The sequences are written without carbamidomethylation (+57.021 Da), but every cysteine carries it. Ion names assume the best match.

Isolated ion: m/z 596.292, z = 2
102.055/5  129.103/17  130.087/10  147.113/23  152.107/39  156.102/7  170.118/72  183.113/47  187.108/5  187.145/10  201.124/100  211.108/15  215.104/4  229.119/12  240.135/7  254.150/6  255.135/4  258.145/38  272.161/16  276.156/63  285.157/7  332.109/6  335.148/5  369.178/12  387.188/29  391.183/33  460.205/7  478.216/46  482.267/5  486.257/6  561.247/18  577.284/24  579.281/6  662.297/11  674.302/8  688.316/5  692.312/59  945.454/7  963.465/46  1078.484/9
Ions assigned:
mz,ion
147.11,y1 +K
276.16,y2 +E
391.18,y3 +D
478.22,y4 +S
577.28,y5 +V
692.31,y6 +D
963.47,y8 +GK(hib)
229.12,b2 +EV
129.10,y1-H2O
130.09,y1-NH3
460.21,y4-H2O
674.30,y6-H2O
945.45,y8-H2O
211.11,b2-H2O
482.27,b4-H2O
102.06,a1
201.12,a2
258.15,a3
187.11,internal-VS
215.10,internal-DV
272.16,internal-GK(hib)
332.11,internal-SDE
387.19,internal-GK(hib)D
486.26,internal-VGK(hib)D
Putative peptide: EVGK(hib)DVSDEK 90%
Explained intensity: 69%
Cleavages seen: 7 of 9
Protein: Citrate synthase, mitochondrial (Cs, Q9CZU6)
Observed mass: 1190.569 Da

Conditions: The sample was prepared from Mus musculus. The digest was prepared with trypsin. How were the spectra acquired? On Q Exactive Plus, using HCD.